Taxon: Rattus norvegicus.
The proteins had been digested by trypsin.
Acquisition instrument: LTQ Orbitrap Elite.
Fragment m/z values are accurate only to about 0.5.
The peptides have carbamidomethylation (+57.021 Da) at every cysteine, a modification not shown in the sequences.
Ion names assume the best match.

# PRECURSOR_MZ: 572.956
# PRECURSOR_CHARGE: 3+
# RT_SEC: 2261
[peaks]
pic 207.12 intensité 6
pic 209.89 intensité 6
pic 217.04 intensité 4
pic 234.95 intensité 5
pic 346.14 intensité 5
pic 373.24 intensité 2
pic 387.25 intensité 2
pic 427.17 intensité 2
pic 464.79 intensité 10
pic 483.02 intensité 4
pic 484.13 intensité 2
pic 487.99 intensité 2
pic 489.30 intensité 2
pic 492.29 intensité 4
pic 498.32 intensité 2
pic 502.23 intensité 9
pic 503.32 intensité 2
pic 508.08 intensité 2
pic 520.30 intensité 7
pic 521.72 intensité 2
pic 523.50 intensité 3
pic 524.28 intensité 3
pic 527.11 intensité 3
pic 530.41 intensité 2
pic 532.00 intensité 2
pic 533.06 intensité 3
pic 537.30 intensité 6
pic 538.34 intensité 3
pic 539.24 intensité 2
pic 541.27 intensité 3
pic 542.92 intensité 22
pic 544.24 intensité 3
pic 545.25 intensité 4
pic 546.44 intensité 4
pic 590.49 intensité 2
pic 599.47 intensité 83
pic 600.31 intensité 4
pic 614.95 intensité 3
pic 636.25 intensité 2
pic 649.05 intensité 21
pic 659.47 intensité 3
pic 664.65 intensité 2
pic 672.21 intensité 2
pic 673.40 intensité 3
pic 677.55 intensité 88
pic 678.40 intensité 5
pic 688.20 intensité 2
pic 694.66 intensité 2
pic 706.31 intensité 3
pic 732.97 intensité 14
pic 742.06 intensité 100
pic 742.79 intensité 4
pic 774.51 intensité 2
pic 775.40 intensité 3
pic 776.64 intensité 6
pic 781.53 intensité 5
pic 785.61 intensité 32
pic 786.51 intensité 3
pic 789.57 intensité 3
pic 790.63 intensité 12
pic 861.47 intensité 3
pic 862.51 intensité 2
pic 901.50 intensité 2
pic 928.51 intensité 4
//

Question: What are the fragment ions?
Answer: y8 928.51, y8++ 464.79, y9++ 542.92, y10++ 599.47, y11++ 649.05, y12++ 677.55, y13++ 742.06, y14++ 785.61, b5 520.30, b7 789.57, y13-H2O++ 732.97, b3-H2O 346.14, a2 207.12, b5-H2O or y4-NH3 502.23

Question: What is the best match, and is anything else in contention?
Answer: FSEGVLRPPSQDQEK
ID confidence: 0.99

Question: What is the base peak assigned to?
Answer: Peak at m/z 742.06, assigned y13++: the last 13 residues (EGVLRPPSQDQEK), charge 2+.

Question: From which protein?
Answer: Tankyrase 1 binding protein 1 (Tnks1bp1, D3ZF26), residues 422 to 436.